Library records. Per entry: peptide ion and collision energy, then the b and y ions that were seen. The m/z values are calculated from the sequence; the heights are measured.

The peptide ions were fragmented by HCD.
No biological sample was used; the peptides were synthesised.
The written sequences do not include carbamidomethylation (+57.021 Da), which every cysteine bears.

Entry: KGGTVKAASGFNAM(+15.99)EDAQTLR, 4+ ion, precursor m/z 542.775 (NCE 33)
    m/z=175.119 int=82 annotation=y1
    m/z=186.124 int=53 annotation=b2
    m/z=259.158 int=3 annotation=y4++
    m/z=288.203 int=28 annotation=y2
    m/z=294.677 int=3 annotation=y5++
    m/z=321.700 int=8 annotation=b7++
    m/z=335.522 int=2 annotation=b11+++
    m/z=344.193 int=5 annotation=b4
    m/z=352.190 int=1 annotation=y6++
    m/z=357.219 int=10 annotation=b8++
    m/z=373.537 int=4 annotation=b12+++
    m/z=389.251 int=68 annotation=y3
    m/z=397.216 int=7 annotation=b13+++
    m/z=400.735 int=4 annotation=b9++
    m/z=429.246 int=27 annotation=b10++
    m/z=443.261 int=32 annotation=b5
    m/z=446.227 int=3 annotation=b14+++
    m/z=490.229 int=10 annotation=y8++
    m/z=502.780 int=40 annotation=b11++
    m/z=517.309 int=70 annotation=y4
    m/z=559.801 int=85 annotation=b12++
    m/z=571.356 int=15 annotation=b6
    m/z=588.346 int=100 annotation=y5
    m/z=595.320 int=72 annotation=b13++
    m/z=642.393 int=6 annotation=b7
    m/z=642.651 int=4 annotation=y18+++
    m/z=668.838 int=9 annotation=b14++
    m/z=680.665 int=5 annotation=y20+++
    m/z=703.373 int=80 annotation=y6
    m/z=713.430 int=9 annotation=b8
    m/z=733.359 int=4 annotation=b15++
    m/z=790.872 int=8 annotation=b16++
    m/z=832.416 int=71 annotation=y7
    m/z=979.451 int=6 annotation=y8

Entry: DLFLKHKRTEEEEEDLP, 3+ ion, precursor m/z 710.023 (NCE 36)
    m/z=116.071 int=100 annotation=y1
    m/z=229.118 int=21 annotation=b2
    m/z=229.155 int=4 annotation=y2
    m/z=376.187 int=24 annotation=b3
    m/z=489.271 int=4 annotation=b4
    m/z=634.859 int=4 annotation=b10++
    m/z=699.380 int=5 annotation=b11++
    m/z=763.902 int=10 annotation=b12++
    m/z=820.400 int=2 annotation=y13++
    m/z=828.423 int=10 annotation=b13++
    m/z=892.944 int=14 annotation=b14++
    m/z=950.458 int=52 annotation=b15++
    m/z=950.476 int=52 annotation=y15++
    m/z=1007.000 int=8 annotation=b16++

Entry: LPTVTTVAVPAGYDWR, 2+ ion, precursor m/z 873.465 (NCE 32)
    m/z=175.119 int=8 annotation=y1
    m/z=211.144 int=16 annotation=b2
    m/z=312.192 int=26 annotation=b3
    m/z=361.198 int=81 annotation=y2
    m/z=411.260 int=11 annotation=b4
    m/z=476.225 int=2 annotation=y3
    m/z=512.308 int=6 annotation=b5
    m/z=613.356 int=5 annotation=b6
    m/z=696.310 int=3 annotation=y5
    m/z=712.424 int=3 annotation=b7
    m/z=767.347 int=4 annotation=y6
    m/z=783.461 int=5 annotation=b8
    m/z=864.400 int=100 annotation=y7
    m/z=882.529 int=2 annotation=b9
    m/z=963.468 int=31 annotation=y8
    m/z=1034.505 int=76 annotation=y9
    m/z=1133.574 int=31 annotation=y10
    m/z=1234.621 int=34 annotation=y11
    m/z=1335.669 int=47 annotation=y12
    m/z=1434.738 int=9 annotation=y13
    m/z=1535.785 int=11 annotation=y14

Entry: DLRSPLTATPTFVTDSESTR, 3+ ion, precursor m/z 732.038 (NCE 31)
    m/z=175.119 int=18 annotation=y1
    m/z=182.103 int=2 annotation=y3++
    m/z=229.118 int=17 annotation=b2
    m/z=276.167 int=2 annotation=y2
    m/z=285.156 int=2 annotation=b5++
    m/z=363.199 int=11 annotation=y3
    m/z=385.219 int=4 annotation=b3
    m/z=392.222 int=13 annotation=b7++
    m/z=427.740 int=12 annotation=b8++
    m/z=447.712 int=9 annotation=y8++
    m/z=472.251 int=4 annotation=b4
    m/z=478.264 int=24 annotation=b9++
    m/z=492.241 int=7 annotation=y4
    m/z=521.246 int=4 annotation=y9++
    m/z=577.314 int=5 annotation=b11++
    m/z=579.273 int=31 annotation=y5
    m/z=620.296 int=44 annotation=y11++
    m/z=650.848 int=3 annotation=b12++
    m/z=670.820 int=5 annotation=y12++
    m/z=682.388 int=16 annotation=b6
    m/z=694.300 int=32 annotation=y6
    m/z=783.436 int=18 annotation=b7
    m/z=795.348 int=100 annotation=y7
    m/z=854.473 int=41 annotation=b8
    m/z=894.416 int=56 annotation=y8
    m/z=955.521 int=95 annotation=b9
    m/z=1041.485 int=31 annotation=y9
    m/z=1142.532 int=19 annotation=y10
    m/z=1153.621 int=8 annotation=b11
    m/z=1239.585 int=57 annotation=y11
    m/z=1300.690 int=7 annotation=b12